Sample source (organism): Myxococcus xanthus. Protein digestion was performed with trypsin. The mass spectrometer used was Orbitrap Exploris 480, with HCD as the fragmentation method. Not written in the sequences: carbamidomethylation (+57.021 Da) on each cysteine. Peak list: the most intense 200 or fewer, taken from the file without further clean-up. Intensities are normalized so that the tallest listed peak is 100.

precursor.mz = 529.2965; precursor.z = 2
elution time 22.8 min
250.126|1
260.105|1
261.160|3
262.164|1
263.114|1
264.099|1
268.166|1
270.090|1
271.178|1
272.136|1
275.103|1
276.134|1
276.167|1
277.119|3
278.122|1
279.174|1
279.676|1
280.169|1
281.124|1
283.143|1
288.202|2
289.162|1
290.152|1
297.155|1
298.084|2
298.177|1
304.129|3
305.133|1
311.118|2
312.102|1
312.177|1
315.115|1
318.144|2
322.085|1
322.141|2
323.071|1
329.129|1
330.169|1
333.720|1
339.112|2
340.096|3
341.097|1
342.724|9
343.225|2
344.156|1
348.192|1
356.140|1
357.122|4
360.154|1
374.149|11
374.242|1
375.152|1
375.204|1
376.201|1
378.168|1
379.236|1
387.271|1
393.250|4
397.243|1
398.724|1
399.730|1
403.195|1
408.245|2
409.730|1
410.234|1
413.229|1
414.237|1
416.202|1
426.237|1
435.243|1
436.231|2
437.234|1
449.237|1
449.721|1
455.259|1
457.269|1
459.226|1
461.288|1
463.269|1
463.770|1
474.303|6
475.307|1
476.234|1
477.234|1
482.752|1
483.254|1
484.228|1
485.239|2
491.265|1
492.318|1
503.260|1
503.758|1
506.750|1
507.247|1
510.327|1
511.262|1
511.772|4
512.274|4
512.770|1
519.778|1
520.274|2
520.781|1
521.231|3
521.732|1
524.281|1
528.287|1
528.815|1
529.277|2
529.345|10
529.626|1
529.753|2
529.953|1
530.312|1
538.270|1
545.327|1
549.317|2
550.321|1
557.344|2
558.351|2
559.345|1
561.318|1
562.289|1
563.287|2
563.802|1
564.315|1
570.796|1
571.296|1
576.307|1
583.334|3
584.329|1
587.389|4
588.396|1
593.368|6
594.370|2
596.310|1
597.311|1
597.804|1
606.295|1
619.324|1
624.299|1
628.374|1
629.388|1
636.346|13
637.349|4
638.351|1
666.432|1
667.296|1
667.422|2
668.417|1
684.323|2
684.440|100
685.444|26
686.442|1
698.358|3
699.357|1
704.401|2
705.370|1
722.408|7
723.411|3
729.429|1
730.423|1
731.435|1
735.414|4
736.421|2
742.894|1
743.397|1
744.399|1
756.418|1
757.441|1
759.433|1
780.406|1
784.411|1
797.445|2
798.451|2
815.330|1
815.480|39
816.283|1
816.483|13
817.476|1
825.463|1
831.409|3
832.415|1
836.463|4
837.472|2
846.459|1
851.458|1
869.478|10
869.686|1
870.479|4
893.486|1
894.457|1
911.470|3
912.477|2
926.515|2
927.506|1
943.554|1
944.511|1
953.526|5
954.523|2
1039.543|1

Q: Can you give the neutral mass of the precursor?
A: Neutral mass: 1056.578 Da; formula: (m/z − 1.00728) × 2.

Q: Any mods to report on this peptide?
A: No, none to report.

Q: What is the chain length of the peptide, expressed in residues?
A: The peptide is 9 residues long.

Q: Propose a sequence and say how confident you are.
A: NQMPLSVLR
Estimated probability: 99%
Alternatives: none in contention

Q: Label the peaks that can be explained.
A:
mz,ion
260.105,int(QM)
271.178,y2-NH3
288.202,y2
298.177,int(PLS)
333.720,y6-H2O^2
342.724,y6^2
343.225,y6^2 13C
356.140,b3-H2O
357.122,b3-NH3
374.149,b3
375.152,b3 13C
387.271,y3
397.243,int(PLSV)
408.245,y7^2
463.269,y8-H2O^2
463.770,y8-H2O^2 13C
474.303,y4
475.307,y4 13C
510.327,int(PLSVL)
587.389,y5
588.396,y5 13C
666.432,y6-H2O
684.440,y6
685.444,y6 13C
686.442,y6 13C2
815.480,y7
816.483,y7 13C
926.515,y8-NH3
Likely also present: FLLATQNVDGLHTR, 3+, precursor 528.95. Ions: b2 261.160, y2 276.167, b3 374.242, y3 413.229, y5 583.334, y6 698.358, y8 911.470